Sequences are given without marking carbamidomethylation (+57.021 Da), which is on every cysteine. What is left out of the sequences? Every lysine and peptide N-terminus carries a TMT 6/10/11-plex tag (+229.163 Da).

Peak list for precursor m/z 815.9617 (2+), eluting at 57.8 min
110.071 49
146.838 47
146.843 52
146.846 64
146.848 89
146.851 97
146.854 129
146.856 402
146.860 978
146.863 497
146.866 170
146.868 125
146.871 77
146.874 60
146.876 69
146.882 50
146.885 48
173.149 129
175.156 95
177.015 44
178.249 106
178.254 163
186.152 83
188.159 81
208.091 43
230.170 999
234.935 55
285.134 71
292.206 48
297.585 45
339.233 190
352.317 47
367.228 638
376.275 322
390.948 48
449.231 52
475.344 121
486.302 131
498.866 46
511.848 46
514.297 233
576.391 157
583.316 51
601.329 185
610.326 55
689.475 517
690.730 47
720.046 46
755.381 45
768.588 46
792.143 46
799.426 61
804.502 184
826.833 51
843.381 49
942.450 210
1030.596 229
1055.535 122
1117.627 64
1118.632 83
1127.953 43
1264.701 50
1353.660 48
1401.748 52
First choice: HFSPEDLTVK (very strong, 99%)
Molecular formula: C69[13C]8H121N15[15N]2O21 | Monoisotopic mass: 1629.9132 Da | Bonds covered: 8 of 9 | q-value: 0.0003 | Observed mass: 1629.909 Da | Stretches of unproven order: P4-E5
What each peak is: 110.07 -> immonium H; 230.17 -> whole tag; 339.23 -> a1; 367.23 -> b1; 376.28 -> y1; 475.34 -> y2; 486.30 -> a2; 514.30 -> b2; 576.39 -> y3; 583.32 -> b3-H2O; 601.33 -> b3; 689.48 -> y4; 804.50 -> y5; 942.45 -> b6; 1030.60 -> y7; 1055.54 -> b7; 1117.63 -> y8; 1118.63 -> y8 13C; 1264.70 -> y9

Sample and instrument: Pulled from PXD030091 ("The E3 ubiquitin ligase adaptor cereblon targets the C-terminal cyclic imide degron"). Species in the dataset: Homo sapiens and Bos taurus. Sample conditions: material: eye lens; extract: tryptic peptides, high-pH reversed-phase fraction; fraction: 4. The proteins underwent trypsin digestion. Fragmentation was carried out by HCD, with Orbitrap Fusion Lumos as the instrument.